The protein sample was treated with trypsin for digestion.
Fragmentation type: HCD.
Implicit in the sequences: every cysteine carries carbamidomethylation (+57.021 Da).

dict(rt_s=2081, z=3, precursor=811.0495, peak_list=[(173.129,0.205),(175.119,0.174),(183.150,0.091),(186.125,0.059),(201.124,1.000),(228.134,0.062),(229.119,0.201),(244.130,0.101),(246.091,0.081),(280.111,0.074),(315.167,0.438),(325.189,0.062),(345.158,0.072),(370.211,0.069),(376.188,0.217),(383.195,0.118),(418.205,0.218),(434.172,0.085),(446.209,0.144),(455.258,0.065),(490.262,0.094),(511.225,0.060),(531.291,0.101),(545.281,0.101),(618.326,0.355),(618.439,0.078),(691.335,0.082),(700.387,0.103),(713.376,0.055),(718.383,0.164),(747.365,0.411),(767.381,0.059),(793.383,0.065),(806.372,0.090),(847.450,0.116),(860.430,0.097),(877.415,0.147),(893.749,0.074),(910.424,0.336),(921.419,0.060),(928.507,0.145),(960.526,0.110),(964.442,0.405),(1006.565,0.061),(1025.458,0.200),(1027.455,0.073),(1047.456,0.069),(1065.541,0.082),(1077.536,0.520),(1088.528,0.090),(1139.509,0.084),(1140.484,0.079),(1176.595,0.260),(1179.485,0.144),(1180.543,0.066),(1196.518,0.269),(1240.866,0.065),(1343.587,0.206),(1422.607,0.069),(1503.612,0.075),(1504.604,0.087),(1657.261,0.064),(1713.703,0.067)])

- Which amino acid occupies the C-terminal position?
  R = arginine.

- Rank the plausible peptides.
  - DIFVKDPICFGNDYESINER	99%

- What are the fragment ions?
  175.119 is y1, 201.124 is a2, 228.134 is int. IN, 229.119 is b2, 244.130 is int. KD, 315.167 is int. SIN, 376.188 is b3, 418.205 is y3, 531.291 is y4, 618.326 is y5, 718.383 is b6, 747.365 is y6, 910.424 is y7, 928.507 is b8, 1025.458 is y8, 1139.509 is y9, 1179.485 is y10-NH3, 1196.518 is y10, 1343.587 is y11, 1503.612 is y12, 1504.604 is y12 13C

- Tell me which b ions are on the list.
  b2, b3, b6 and b8.

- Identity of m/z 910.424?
  That peak, m/z 910.424, is y7: the last 7 residues (YESINER), charge 1+.